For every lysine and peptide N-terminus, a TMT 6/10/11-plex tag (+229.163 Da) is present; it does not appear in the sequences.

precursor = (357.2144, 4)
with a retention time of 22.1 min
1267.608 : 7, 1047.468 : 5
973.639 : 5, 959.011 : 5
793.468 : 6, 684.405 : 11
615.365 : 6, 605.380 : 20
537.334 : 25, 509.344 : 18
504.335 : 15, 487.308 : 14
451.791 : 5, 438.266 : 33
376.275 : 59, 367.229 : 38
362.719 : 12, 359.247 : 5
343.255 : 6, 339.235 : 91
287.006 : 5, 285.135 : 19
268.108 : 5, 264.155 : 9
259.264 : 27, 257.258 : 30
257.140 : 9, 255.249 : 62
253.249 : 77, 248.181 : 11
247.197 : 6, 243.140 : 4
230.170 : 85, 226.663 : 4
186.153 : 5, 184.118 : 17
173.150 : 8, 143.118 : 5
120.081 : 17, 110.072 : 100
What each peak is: 110.072 [imm. H], 120.081 [imm. F], 184.118 [b(1)++], 230.170 [whole tag], 257.140 [int FH-CO], 285.135 [int FH], 339.235 [a(1)], 359.247 [y(1)-NH3], 362.719 [y(4)-H2O++], 367.229 [b(1)], 376.275 [y(1)], 438.266 [b(2)], 487.308 [y(2)-NH3], 504.335 [y(2)], 509.344 [a(3)], 537.334 [b(3)], 605.380 [y(3)], 684.405 [b(4)]
ID: HAVFHTQK 0.99
Calculated mass: 1424.8294 Da
Matched intensity: 66%
Bonds covered: 7 of 7
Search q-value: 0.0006
From protein: ER membrane protein complex subunit 1 (KIW84_050750, A0A9D4WM46)
Protein positions: 42-49
Protein's organism: Pisum sativum
Residues whose order the peaks leave open: none

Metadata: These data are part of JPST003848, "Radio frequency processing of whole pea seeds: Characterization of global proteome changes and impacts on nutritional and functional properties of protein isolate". The biological material was derived from Lathyrus oleraceus subsp. oleraceus. The sample: material: seed protein isolate. The proteins were cleaved with trypsin. Acquisition was done on Q Exactive.